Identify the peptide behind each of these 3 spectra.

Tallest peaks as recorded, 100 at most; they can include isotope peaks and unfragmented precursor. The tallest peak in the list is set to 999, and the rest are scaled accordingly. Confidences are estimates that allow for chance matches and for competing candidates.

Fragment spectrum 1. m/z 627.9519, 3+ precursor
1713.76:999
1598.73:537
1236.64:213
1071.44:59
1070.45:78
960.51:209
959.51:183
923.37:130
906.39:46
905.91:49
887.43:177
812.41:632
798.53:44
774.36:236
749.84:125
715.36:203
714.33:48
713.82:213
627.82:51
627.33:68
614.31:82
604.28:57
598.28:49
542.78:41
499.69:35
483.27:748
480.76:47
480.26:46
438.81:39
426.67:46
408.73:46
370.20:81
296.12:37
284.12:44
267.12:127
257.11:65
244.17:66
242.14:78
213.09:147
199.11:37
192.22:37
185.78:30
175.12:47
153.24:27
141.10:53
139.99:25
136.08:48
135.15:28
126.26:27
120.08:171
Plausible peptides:
1) APDTASTQEFPTMPGGPR with a sodium ion in place of a proton (+21.982 Da) (unlocalised) 0.90
Annotation: 120.08 (Imm-F), 141.10 (a2), 175.12 (y1), 213.09 (internal-PD), 242.14 (y5++), 284.12 (b3), 483.27 (y5), 614.31 (y6), 713.82 (y13++), 715.36 (y7), 812.41 (y8), 905.91 (y17++), 923.37 (b9), 1070.45 (b10), 1598.73 (y15), 1713.76 (y16)

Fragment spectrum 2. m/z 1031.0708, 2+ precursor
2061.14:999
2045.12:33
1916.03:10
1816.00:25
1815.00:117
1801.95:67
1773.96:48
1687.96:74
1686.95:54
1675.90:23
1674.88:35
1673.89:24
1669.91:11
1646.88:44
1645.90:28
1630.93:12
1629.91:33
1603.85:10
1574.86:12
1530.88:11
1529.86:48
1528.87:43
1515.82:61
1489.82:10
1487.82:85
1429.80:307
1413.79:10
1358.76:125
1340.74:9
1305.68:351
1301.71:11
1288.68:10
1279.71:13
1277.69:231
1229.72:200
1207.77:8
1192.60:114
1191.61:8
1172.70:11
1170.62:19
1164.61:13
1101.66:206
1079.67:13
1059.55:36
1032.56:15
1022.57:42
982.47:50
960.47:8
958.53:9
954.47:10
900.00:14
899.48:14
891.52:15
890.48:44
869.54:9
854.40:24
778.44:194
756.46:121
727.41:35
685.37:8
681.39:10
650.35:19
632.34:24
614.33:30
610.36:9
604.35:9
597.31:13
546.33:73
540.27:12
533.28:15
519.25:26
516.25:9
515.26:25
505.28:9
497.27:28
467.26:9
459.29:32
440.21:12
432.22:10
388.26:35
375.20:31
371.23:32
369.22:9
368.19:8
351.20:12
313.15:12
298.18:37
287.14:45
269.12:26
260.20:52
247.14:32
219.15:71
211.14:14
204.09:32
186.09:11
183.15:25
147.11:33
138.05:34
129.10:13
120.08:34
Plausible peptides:
1) FVQGTVAEGAPIIPISAQLK and a sodium ion in place of a proton (+21.982 Da), position not fixed by the fragments 0.90
Annotation: 120.08 (Imm-F), 129.10 (y1-H2O), 147.11 (y1), 183.15 (internal-PI-CO), 186.09 (internal-QG), 211.14 (internal-PI), 219.15 (a2), 247.14 (b2), 260.20 (y2), 269.12 (internal-QGT-H2O), 287.14 (internal-QGT), 298.18 (internal-PIS), 369.22 (internal-PISA), 371.23 (y3-NH3), 375.20 (b3), 388.26 (y3), 432.22 (b4), 459.29 (y4), 497.27 (internal-PISAQ), 505.28 (a5), 515.26 (b5-H2O), 516.25 (b5-NH3), 533.28 (b5), 546.33 (y5), 604.35 (a6), 614.33 (b6-H2O), 632.34 (b6), 685.37 (b7-H2O), 756.46 (y7), 854.40 (b8), 899.48 (y18-NH3++), 954.47 (a10), 982.47 (b10), 1079.67 (y10), 1164.61 (a12), 1192.60 (b12), 1277.69 (a13), 1305.68 (b13), 1358.76 (y13), 1429.80 (y14), 1487.82 (a15), 1515.82 (b15), 1528.87 (y15), 1629.91 (y16), 1645.90 (a17), 1669.91 (y17-NH3), 1673.89 (b17), 1686.95 (y17), 1687.96 (y17 13C), 1773.96 (a18), 1801.95 (b18), 1815.00 (y18), 1816.00 (y18 13C), 2061.14 (p)

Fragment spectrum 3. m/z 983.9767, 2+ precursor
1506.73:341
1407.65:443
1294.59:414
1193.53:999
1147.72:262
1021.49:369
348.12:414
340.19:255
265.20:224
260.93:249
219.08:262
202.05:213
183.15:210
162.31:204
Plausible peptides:
1) AM[+15.9949]EIVLTGN[+0.9840]FIDAAEAER 0.90
PTMs: oxidation on M2 and deamidation on N9; Molecular formula: C84H135N21O31S; Monoisotopic mass: 1965.9354 Da; Backbone bonds with an ion: 7 of 17; Order not shown by the fragments: A1-M2, G8-N9, F10-R18
Annotation: 219.08 (b2), 348.12 (b3), 1021.49 (y9), 1193.53 (y11), 1294.59 (y12), 1407.65 (y13), 1506.73 (y14)

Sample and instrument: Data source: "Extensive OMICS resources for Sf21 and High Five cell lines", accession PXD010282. Organisms in this study: Spodoptera frugiperda and Trichoplusia ni. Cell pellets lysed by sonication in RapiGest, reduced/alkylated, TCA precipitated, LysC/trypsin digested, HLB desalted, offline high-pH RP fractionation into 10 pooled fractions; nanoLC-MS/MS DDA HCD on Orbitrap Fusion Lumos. Protein cleavage by trypsin. Note that fragments of known charge are reported as if singly charged.